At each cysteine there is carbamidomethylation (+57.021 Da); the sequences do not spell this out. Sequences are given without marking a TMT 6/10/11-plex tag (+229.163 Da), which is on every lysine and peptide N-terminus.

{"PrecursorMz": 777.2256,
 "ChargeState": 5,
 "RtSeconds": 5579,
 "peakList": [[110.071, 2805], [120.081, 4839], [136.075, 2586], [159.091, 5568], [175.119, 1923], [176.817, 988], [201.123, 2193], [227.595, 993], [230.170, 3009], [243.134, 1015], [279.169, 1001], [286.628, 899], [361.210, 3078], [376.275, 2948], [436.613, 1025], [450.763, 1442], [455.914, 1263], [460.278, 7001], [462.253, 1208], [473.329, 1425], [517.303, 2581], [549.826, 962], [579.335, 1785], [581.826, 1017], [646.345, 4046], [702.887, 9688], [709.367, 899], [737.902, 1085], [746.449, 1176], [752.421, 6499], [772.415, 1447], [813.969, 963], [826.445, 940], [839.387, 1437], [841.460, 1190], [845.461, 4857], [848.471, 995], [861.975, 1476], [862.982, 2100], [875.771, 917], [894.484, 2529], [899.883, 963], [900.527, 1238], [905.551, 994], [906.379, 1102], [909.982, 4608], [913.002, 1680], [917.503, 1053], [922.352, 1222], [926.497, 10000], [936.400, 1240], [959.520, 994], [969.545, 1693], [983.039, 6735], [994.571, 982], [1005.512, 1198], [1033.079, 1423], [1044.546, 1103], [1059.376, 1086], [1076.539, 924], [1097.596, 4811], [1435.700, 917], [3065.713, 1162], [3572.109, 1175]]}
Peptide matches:
- MVPPVFIPRPETEELVEWVLEEVAQRPHAVR [99%]
Chemical formula: C175[13C]4H282N45[15N]O48S
Calculated mass: 3881.0865 Da
Precursor mass error: +1.3 ppm
Explained intensity: 60%
Bond coverage: 15 of 30
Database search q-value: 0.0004
From protein: MTRF1L release factor glutamine methyltransferase (Hemk1, Q921L7)
Protein positions: 127-157
Taxon: Mus musculus
Observed mass: 3881.092 Da
Fragment annotation: 110.071 [immonium H], 120.081 [immonium F], 159.091 [immonium W], 175.119 [y1], 230.170 [intact tag], 243.134 [int. EL], 361.210 [b1], 460.278 [b2], 462.253 [int. RPHA], 517.303 [y9++], 579.335 [y5], 581.826 [y10++], 646.345 [y11++], 702.887 [y12++], 752.421 [y13++], 845.461 [y14++], 861.975 [b13++], 900.527 [b6], 909.982 [y15++], 917.503 [y8-NH3], 926.497 [b14++], 959.520 [y16++], 983.039 [b15++]

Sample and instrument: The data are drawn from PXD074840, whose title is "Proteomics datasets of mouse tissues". Taxon: Mus musculus. Conditions of this sample: strain: C57BL/6N; sex: male and female mixed in TMT set. Enzyme: trypsin. Instrument: Orbitrap Exploris 240, HCD.